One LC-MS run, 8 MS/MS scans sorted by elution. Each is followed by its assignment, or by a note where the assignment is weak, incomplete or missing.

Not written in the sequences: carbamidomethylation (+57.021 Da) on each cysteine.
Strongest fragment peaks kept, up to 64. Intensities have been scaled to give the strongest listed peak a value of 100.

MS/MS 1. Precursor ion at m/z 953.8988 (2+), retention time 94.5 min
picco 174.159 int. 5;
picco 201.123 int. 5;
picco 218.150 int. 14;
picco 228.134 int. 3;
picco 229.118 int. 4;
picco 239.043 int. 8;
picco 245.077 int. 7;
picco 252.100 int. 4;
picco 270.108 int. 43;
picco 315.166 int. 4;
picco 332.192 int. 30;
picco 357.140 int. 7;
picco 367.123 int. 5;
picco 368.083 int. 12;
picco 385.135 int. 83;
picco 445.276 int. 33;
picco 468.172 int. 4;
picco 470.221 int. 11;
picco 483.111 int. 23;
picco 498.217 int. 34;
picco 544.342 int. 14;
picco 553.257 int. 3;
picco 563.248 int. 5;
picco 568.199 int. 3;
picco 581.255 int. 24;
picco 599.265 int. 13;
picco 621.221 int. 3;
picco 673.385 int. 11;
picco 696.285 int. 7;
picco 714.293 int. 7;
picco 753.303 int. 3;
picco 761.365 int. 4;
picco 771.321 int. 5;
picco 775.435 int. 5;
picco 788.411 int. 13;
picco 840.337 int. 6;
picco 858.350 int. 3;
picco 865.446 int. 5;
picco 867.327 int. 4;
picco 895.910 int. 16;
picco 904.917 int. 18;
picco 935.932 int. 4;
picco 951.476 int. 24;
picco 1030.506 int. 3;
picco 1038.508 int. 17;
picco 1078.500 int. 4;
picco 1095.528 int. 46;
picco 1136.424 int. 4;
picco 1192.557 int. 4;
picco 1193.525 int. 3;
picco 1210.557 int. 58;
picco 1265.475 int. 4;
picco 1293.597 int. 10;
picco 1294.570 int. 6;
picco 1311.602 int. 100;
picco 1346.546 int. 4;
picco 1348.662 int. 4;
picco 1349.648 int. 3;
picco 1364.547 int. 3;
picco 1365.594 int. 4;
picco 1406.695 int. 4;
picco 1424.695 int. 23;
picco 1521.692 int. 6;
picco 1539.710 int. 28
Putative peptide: S[Phospho]AEDLTDGSYDEVLNAK (confidence 0.95)
Chemical formula: C76H120N19O36P | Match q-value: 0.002 | Protein's organism: Cricetulus griseus | Precursor neutral mass: 1905.783 Da | Order taken from the database: S1-A2, A16-K17
Explained peaks:
- 218.150: y2
- 332.192: y3
- 445.276: y4
- 544.342: y5
- 673.385: y6
- 788.411: y7
- 951.476: y8
- 1038.508: y9
- 1095.528: y10
- 1210.557: y11
- 1311.602: y12
- 1424.695: y13
- 1539.710: y14
- 239.043: b2
- 368.083: b3
- 483.111: b4
- 201.123: y2-NH3
- 315.166: y3-NH3
- 1078.500: y10-NH3
- 1193.525: y11-NH3
- 1293.597: y12-H2O
- 1294.570: y12-NH3
- 1521.692: y14-H2O
- 270.108: b3-H3PO4
- 385.135: b4-H3PO4
- 498.217: b5-H3PO4
- 599.265: b6-H3PO4
- 714.293: b7-H3PO4
- 771.321: b8-H3PO4
- 858.350: b9-H3PO4
- 1136.424: b11-H3PO4
- 1265.475: b12-H3PO4
- 1364.547: b13-H3PO4
- 904.917: prec-H3PO4(2+)
- 228.134: internal LN
- 229.118: internal DL
- 245.077: internal ED

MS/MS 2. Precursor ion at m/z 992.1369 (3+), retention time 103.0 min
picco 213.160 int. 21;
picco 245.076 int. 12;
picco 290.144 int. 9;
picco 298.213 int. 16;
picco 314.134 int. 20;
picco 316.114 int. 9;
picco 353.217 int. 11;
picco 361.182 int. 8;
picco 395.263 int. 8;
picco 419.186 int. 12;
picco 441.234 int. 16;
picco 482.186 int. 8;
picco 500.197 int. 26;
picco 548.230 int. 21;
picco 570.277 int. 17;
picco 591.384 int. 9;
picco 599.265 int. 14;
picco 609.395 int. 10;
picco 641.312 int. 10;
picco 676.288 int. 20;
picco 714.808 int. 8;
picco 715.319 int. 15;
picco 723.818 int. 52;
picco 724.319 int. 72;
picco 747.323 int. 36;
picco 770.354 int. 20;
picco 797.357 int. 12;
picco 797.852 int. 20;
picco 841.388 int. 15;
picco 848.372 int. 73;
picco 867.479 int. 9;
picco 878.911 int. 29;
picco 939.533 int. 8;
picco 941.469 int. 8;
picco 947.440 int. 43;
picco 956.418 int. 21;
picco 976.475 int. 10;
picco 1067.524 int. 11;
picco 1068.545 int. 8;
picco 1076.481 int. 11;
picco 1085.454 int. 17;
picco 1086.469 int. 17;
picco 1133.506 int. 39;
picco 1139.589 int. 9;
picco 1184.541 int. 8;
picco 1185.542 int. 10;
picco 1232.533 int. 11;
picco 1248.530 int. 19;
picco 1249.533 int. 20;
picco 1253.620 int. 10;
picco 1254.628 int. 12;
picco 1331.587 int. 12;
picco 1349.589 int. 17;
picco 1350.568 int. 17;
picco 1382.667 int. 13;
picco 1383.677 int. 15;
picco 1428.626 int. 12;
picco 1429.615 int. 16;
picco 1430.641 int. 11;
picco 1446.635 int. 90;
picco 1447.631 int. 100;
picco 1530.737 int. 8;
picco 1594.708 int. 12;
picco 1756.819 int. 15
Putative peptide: VVVPTIEEAEANEFPTDGEVTAQEEDR (confidence 0.90)
Chemical formula: C126H196N32O51 | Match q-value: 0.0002 | Protein's organism: Cricetulus griseus | Precursor neutral mass: 2973.389 Da | Order taken from the database: T5-I6, A9-E13, D26-R27
Explained peaks:
- 290.144: y2
- 419.186: y3
- 548.230: y4
- 676.288: y5
- 747.323: y6
- 848.372: y7
- 947.440: y8
- 1076.481: y9
- 1133.506: y10
- 1248.530: y11
- 1349.589: y12
- 1446.635: y13
- 723.818: y13(2+)
- 797.357: y14(2+)
- 298.213: b3
- 395.263: b4
- 609.395: b6
- 867.479: b8
- 1428.626: y13-H2O
- 1429.615: y13-NH3
- 714.808: y13-H2O(2+)
- 591.384: b6-H2O
- 245.076: internal ED
- 314.134: internal PTD
- 441.234: internal PTIE
- 500.197: internal PTDGE
- 570.277: internal PTIEE
- 599.265: internal PTDGEV
- 641.312: internal PTIEEA
- 724.319: y13(2+) iso1
- 797.852: y14(2+) iso1
- 1249.533: y11 iso1
- 1447.631: y13 iso1

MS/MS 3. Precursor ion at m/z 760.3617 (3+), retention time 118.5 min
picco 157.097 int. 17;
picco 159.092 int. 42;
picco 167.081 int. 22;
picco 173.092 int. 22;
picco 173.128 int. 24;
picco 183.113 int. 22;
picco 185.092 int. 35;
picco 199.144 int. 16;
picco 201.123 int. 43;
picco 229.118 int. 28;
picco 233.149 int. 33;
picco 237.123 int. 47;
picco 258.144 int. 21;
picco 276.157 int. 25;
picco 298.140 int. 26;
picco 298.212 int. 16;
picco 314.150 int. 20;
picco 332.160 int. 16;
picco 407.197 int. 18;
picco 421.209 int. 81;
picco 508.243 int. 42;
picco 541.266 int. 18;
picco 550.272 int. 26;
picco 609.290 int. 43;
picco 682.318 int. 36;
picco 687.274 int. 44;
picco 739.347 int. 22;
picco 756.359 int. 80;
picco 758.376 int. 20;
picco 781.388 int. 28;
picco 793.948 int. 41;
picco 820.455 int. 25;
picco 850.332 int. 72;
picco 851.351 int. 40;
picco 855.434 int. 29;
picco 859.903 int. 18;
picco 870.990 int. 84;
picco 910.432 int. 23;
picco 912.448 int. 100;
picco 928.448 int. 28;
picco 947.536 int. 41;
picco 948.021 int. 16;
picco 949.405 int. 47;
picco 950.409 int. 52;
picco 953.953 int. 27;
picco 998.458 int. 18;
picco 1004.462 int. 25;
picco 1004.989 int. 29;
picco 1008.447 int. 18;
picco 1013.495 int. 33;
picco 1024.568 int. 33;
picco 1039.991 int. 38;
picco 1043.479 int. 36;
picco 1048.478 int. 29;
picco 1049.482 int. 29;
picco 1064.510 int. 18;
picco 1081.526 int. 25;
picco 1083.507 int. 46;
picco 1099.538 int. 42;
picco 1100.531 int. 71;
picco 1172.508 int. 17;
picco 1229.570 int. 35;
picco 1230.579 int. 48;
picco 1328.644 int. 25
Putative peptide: LSATSTWLEDEGFGATTVMLK + a sodium ion in place of a proton (+21.982 Da) (site open) (confidence 0.40)
Precursor neutral mass: 2278.063 Da
Explained peaks:
- 820.455: y8
- 1024.568: y10
- 859.903: y15(2+)
- 910.432: y16(2+)
- 953.953: y17(2+)
- 1004.462: y18(2+)
- 1039.991: y19(2+)
- 1083.507: y20(2+)
- 201.123: b2
- 183.113: b2-H2O
- 173.128: a2
- 159.092: imm. W

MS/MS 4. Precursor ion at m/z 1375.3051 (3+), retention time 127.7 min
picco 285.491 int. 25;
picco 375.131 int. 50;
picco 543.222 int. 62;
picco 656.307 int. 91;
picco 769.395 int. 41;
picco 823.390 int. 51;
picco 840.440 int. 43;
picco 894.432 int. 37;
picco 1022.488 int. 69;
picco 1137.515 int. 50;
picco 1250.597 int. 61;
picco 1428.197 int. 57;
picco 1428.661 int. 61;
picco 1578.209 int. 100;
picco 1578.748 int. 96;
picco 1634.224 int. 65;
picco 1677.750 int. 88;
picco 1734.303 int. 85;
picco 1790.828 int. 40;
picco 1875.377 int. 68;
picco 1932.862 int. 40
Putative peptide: MQDPAILAQGQDGECEGLFHSSSISTLLDAQGFSDLER via the M+1 peak (confidence 0.90)
Chemical formula: C174H272N48O64S2 | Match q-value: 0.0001 | Precursor neutral mass: 4122.893 Da (M+1 peak) | Order taken from the database: M1-D3, P4-A5, A8-Q9, G10-L27, A30-Q31, G32-R38
Explained peaks:
- 823.390: y7
- 1022.488: y9
- 1137.515: y10
- 1250.597: y11
- 1578.209: y29(2+)
- 1677.750: y31(2+)
- 1734.303: y32(2+)
- 1790.828: y33(2+)
- 375.131: b3
- 543.222: b5
- 656.307: b6
- 769.395: b7

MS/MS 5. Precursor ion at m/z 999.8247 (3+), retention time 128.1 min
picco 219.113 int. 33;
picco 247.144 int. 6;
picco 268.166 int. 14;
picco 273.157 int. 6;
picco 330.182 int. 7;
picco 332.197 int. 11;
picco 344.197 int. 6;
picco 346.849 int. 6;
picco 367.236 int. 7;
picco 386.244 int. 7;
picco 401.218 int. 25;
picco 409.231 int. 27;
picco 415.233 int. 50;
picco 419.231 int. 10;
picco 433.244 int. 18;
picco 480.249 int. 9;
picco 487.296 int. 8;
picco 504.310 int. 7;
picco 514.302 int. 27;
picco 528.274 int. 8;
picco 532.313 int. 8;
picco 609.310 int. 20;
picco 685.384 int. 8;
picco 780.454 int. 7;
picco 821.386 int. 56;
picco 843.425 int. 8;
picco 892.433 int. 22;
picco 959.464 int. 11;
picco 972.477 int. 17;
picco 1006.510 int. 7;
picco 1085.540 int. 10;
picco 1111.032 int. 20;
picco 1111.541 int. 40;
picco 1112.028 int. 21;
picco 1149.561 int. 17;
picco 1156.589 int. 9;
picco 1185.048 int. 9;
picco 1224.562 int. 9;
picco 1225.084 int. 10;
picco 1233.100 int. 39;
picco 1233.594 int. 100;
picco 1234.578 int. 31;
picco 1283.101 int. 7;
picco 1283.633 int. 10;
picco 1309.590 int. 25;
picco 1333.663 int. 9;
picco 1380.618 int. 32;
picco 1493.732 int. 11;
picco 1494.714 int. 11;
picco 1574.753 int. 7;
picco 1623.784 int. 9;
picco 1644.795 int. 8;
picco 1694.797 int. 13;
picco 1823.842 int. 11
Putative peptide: no peptide assigned
Precursor neutral mass: 2996.452 Da

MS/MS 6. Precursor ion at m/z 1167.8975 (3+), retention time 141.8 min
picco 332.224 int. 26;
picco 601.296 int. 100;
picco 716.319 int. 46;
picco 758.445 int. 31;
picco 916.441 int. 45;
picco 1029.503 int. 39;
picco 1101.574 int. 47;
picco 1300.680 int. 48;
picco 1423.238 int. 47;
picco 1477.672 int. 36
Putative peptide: ILGDFLVAVNEYQEAMDQYSIALSLDPNDQK via the M+2 peak (confidence 0.30); else ILGDFLVAVN[Deamidated]EYQEAMDQYSIALSLDPNDQK via the M+1 peak (confidence 0.20); else ILGDFLVAVNEYQEAMDQ[Deamidated]YSIALSLDPNDQK via the M+1 peak (confidence 0.05); else ILGDFLVAVNEYQ[Deamidated]EAMDQYSIALSLDPNDQK via the M+1 peak (confidence 0.05)
Precursor neutral mass: 3500.671 Da (M+2 peak)
Explained peaks for the first candidate:
- 601.296: y5
- 716.319: y6
- 916.441: y8
- 1300.680: y12
- 758.445: b7

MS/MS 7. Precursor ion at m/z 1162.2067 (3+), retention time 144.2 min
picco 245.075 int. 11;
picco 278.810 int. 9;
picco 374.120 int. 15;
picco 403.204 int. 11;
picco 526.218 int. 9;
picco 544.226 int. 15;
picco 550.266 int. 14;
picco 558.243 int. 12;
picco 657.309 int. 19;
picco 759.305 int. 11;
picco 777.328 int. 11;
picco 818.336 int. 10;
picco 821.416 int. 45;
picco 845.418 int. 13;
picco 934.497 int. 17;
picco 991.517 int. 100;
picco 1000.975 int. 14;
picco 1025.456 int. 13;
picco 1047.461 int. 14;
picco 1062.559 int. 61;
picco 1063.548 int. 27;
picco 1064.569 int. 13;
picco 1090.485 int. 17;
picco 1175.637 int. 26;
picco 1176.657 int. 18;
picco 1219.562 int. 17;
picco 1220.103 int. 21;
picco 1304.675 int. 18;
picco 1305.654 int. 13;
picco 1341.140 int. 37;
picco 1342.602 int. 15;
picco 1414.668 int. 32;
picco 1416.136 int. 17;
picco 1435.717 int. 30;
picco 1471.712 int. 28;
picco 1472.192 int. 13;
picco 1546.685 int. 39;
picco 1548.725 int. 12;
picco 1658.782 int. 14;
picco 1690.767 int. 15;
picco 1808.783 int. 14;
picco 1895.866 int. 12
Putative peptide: AVDEELFNEYQFSVDQLMELAGLSCATAIAK plus a sodium ion in place of a proton (+21.982 Da), site not determined (confidence 0.40)
Precursor neutral mass: 3483.598 Da
Explained peaks:
- 821.416: y8
- 934.497: y9
- 991.517: y10
- 1062.559: y11
- 1175.637: y12
- 1304.675: y13
- 1435.717: y14
- 1341.140: y24(2+)
- 1414.668: y25(2+)
- 544.226: b5
- 657.309: b6
- 1047.461: b9
- 1808.783: b15
- 526.218: b5-H2O
- 245.075: internal DE
- 374.120: internal DEE

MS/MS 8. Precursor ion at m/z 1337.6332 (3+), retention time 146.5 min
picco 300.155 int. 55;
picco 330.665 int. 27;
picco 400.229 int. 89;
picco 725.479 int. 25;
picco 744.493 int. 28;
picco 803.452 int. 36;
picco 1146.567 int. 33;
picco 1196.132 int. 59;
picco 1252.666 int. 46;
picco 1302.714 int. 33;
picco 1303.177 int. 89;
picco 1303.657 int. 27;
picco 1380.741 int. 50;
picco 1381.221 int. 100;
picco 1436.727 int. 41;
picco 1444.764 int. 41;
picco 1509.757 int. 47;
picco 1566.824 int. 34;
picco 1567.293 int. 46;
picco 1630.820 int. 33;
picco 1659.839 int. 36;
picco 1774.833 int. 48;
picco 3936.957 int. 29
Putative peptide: ADLYDDGQDEQGVTLVQDLEDIWEQ[Deamidated]AFLQFKPGAR (confidence 0.45); else ADLYDDGQDEQGVTLVQ[Deamidated]DLEDIWEQAFLQFKPGAR (confidence 0.35)
Precursor neutral mass: 4009.878 Da
Explained peaks for the first candidate:
- 400.229: y4
- 803.452: y7
- 1146.567: y19(2+)
- 1252.666: y21(2+)
- 1303.177: y22(2+)
- 1381.221: y24(2+)
- 1509.757: y26(2+)
- 1567.293: y27(2+)
- 1659.839: y29(2+)
- 1774.833: y31(2+)
- 300.155: b3
- 1436.727: y25-NH3(2+)

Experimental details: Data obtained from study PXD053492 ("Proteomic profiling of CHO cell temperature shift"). Organism of origin: Cricetulus griseus. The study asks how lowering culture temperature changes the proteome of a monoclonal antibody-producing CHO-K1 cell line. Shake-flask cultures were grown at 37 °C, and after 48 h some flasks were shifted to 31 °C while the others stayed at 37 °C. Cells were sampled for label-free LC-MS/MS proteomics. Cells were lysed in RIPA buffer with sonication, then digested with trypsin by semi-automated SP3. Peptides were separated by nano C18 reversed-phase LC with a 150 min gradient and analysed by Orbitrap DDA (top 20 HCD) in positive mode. Sample conditions: strain: CHO-K1 (monoclonal antibody producing); material: cells; medium: SFM-II; treatment: 37 °C (no shift). Digestion: trypsin. Peptides were fragmented with HCD and the spectra were recorded on Orbitrap Eclipse.